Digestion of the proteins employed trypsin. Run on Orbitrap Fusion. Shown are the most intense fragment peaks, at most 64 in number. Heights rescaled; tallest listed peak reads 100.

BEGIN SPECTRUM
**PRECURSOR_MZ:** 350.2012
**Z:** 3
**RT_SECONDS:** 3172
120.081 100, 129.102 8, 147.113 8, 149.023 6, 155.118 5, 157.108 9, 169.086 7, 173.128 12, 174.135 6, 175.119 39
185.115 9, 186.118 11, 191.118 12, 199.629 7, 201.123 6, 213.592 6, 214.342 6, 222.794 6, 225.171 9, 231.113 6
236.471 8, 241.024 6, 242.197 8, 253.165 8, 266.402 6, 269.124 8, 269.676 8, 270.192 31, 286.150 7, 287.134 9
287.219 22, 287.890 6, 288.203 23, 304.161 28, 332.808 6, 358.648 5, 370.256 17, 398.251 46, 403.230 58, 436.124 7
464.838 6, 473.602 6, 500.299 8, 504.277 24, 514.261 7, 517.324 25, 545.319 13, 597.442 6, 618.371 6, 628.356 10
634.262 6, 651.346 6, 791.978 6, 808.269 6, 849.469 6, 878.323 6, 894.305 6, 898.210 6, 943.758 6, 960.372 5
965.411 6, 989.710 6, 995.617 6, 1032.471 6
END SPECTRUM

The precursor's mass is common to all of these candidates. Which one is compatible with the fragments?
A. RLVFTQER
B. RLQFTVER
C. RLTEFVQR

B, sequence RLQFTVER. Matched b and y ion counts: 3 for A, 9 for B and 2 for C.

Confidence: 0.99
Marked peaks: 120.081 (immonium F), 157.108 (y1-H2O), 173.128 (internal TV-CO), 175.119 (y1), 191.118 (b3-NH3++), 199.629 (b3++), 201.123 (internal TV), 242.197 (a2), 253.165 (b2-NH3), 270.192 (b2), 286.150 (y2-H2O), 287.134 (y2-NH3), 304.161 (y2), 370.256 (a3), 398.251 (b3), 403.230 (y3), 504.277 (y4), 517.324 (a4), 545.319 (b4), 628.356 (b5-H2O), 651.346 (y5)